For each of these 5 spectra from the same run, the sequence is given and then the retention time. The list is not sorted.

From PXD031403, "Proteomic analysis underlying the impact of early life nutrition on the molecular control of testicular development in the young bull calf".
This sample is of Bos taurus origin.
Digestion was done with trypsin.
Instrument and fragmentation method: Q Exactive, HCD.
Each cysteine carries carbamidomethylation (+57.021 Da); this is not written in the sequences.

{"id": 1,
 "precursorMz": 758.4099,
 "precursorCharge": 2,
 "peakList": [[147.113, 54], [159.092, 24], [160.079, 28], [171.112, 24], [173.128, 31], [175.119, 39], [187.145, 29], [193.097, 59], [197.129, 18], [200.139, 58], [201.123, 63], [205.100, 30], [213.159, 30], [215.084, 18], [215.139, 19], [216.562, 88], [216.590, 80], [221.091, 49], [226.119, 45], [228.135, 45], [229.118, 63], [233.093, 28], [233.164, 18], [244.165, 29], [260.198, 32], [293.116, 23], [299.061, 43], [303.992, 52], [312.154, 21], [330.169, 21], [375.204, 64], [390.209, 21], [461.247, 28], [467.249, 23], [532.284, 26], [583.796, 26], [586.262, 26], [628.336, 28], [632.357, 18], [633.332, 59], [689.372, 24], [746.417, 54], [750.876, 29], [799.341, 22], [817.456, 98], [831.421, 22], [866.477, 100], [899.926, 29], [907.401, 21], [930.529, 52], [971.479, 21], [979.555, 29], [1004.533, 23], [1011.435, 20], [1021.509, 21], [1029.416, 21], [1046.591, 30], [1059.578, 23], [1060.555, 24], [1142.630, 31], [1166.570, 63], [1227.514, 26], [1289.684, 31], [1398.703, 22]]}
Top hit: LDVEEIALTAASQR (90%)
Interpreted peaks: 175.12 = y1; 390.21 = y3; 461.25 = y4; 532.28 = y5; 633.33 = y6; 746.42 = y7; 817.46 = y8; 930.53 = y9; 1059.58 = y10; 229.12 = b2; 201.12 = a2
Eluted at 87.3 min

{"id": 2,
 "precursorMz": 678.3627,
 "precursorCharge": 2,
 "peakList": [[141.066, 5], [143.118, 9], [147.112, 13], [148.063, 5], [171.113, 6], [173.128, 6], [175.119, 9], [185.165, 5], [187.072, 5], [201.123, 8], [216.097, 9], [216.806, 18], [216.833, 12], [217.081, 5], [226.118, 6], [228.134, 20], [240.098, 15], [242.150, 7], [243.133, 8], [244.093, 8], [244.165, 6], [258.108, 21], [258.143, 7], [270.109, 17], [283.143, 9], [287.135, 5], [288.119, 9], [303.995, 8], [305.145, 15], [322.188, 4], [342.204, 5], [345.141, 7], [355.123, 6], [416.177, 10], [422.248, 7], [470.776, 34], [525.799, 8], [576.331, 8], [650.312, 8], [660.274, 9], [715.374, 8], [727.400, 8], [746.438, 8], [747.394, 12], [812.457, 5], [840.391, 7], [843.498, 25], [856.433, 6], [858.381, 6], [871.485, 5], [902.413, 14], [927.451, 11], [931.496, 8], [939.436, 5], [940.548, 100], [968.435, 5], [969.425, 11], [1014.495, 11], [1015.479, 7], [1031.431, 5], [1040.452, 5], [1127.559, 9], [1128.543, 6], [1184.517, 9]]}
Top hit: ASEQPPGLSTLQK (99%)
Interpreted peaks: 147.11 = y1; 576.33 = y5; 746.44 = y7; 843.50 = y8; 422.25 = y8++; 940.55 = y9; 470.78 = y9++; 288.12 = b3; 416.18 = b4; 258.14 = y2-NH3; 525.80 = y10-H2O++; 141.07 = b2-H2O; 270.11 = b3-H2O; 345.14 = int SEQ
Eluted at 45.2 min

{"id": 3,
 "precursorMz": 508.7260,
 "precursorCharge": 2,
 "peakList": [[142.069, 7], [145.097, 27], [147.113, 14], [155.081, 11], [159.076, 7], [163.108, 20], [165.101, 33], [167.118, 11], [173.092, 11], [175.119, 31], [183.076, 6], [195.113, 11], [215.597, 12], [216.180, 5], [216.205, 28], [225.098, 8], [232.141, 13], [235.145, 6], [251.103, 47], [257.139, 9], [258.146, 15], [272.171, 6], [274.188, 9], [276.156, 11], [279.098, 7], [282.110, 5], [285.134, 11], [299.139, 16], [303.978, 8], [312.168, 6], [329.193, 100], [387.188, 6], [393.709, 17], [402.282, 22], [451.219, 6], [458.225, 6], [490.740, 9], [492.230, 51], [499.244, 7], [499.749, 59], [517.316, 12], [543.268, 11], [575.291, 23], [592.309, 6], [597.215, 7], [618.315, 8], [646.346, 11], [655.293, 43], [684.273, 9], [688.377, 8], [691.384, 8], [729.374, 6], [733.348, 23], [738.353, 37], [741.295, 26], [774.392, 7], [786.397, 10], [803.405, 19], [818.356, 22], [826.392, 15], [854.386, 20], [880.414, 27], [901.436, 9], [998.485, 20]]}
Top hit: DYYNQTGR (99%)
Interpreted peaks: 175.12 = y1; 232.14 = y2; 575.29 = y5; 738.35 = y6; 451.22 = y7++; 279.10 = b2; 684.27 = b5; 251.10 = a2
Eluted at 20.4 min

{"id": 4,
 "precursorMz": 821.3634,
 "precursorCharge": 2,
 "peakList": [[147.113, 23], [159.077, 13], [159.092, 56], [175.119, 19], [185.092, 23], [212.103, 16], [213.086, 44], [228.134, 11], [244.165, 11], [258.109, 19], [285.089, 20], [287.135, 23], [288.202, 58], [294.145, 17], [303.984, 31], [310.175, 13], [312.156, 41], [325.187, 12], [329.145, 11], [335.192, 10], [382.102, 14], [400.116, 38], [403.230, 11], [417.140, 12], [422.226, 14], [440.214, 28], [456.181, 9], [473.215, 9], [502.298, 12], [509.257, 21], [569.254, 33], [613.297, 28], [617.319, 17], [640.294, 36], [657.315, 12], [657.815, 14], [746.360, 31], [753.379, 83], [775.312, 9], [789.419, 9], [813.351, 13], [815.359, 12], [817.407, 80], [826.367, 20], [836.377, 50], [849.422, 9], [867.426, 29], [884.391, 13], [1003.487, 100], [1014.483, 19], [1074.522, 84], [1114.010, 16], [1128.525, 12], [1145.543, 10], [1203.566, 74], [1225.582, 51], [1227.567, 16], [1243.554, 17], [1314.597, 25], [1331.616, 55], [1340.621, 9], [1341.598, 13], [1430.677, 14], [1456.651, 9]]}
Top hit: WDDPNFNPFSSTSK (99%)
Interpreted peaks: 147.11 = y1; 335.19 = y3; 422.23 = y4; 509.26 = y5; 753.38 = y7; 867.43 = y8; 1014.48 = y9; 1128.53 = y10; 1225.58 = y11; 613.30 = y11++; 1340.62 = y12; 417.14 = b3; 775.31 = b6; 849.42 = y8-H2O; 473.22 = int PNFN; 159.09 = immonium W
Eluted at 77.8 min

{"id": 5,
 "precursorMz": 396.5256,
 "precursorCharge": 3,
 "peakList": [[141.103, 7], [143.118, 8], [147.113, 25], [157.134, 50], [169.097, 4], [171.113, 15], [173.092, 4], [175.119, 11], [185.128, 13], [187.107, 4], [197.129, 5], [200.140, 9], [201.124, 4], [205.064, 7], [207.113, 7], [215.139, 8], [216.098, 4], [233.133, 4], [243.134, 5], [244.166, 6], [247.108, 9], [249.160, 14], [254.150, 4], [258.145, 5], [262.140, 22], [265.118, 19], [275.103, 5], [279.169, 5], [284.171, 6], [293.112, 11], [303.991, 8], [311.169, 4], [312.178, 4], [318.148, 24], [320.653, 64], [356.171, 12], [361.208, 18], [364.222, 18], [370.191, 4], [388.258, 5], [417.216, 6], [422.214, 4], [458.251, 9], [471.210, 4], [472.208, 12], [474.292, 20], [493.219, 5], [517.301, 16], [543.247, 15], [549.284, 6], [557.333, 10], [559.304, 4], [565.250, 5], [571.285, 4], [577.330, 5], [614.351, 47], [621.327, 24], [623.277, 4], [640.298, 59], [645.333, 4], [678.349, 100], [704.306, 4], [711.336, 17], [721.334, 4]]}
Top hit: ALEYAPACHR (99%)
Interpreted peaks: 175.12 = y1; 312.18 = y2; 472.21 = y3; 543.25 = y4; 640.30 = y5; 320.65 = y5++; 711.34 = y6; 356.17 = y6++; 185.13 = b2; 623.28 = y5-NH3; 493.22 = y8-H2O++; 157.13 = a2
Likely co-fragmented peptide: LGM(+15.99)IVDK, 2+, precursor 396.22. Ions: 147.11 = y1; 171.11 = b2; 262.14 = y2; 318.15 = b3; 361.21 = y3; 474.29 = y4; 621.33 = y5; 678.35 = y6
Eluted at 27.0 min